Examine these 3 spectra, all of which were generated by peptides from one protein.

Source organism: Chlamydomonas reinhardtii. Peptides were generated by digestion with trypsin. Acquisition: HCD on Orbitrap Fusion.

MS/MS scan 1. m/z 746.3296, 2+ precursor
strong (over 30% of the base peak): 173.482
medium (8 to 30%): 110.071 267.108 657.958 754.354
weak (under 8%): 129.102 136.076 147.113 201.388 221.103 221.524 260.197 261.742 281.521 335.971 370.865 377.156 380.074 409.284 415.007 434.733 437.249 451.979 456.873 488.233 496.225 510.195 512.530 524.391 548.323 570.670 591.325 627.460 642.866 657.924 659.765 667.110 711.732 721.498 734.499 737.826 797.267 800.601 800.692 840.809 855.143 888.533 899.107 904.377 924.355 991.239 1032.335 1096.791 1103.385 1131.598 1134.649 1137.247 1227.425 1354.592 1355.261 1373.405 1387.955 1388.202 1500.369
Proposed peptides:
  HEQDLDC[+57.0215]GGGYIK: 99%
Ion assignments: 110.07 immonium H, 129.10 y1-H2O, 136.08 immonium Y, 147.11 y1, 260.20 y2, 267.11 b2, 377.16 b3-H2O, 510.20 b4, 754.35 y7, 1354.59 y12

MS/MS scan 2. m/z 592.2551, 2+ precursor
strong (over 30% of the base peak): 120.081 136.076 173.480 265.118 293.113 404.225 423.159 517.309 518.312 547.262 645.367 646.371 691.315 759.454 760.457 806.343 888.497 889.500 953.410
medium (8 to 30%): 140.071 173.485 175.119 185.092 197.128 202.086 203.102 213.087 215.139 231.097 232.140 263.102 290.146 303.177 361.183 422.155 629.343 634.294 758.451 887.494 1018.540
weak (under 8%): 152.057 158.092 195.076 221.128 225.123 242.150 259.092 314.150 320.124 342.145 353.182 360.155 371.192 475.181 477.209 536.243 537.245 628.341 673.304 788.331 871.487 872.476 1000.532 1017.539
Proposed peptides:
  ETFDGSWADR: 99%
Ion assignments: 120.08 immonium F, 158.09 y1-NH3, 175.12 y1, 203.10 a2, 213.09 b2-H2O, 231.10 b2, 290.15 y2, 320.12 int FDG, 360.16 b3-H2O, 361.18 y3, 475.18 b4-H2O, 477.21 y8²⁺, 547.26 y4, 634.29 y5, 673.30 y6-H2O, 691.32 y6, 788.33 y7-H2O, 806.34 y7, 953.41 y8

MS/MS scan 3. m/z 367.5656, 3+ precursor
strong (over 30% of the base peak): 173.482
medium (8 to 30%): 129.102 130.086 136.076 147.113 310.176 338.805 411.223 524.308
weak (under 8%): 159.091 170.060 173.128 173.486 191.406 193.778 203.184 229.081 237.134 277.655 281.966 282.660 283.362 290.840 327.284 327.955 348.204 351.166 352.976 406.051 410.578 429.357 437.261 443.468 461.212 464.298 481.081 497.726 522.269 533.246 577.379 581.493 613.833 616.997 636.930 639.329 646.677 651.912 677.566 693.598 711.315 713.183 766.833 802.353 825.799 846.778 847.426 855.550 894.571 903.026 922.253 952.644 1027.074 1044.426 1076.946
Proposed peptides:
  KVHVILTYK: 99%
Ion assignments: 129.10 y1-H2O, 130.09 y1-NH3, 136.08 immonium Y, 147.11 y1, 310.18 y2, 348.20 b3-NH3, 411.22 y3, 437.26 y7²⁺, 464.30 b4, 524.31 y4, 577.38 b5

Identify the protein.
Calreticulin (Q9STD3).

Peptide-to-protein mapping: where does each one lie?
ETFDGSWADR (24-33), HEQDLDCGGGYIK (100-112), KVHVILTYK (146-154).

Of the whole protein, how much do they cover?
32 of 420 residues (8%).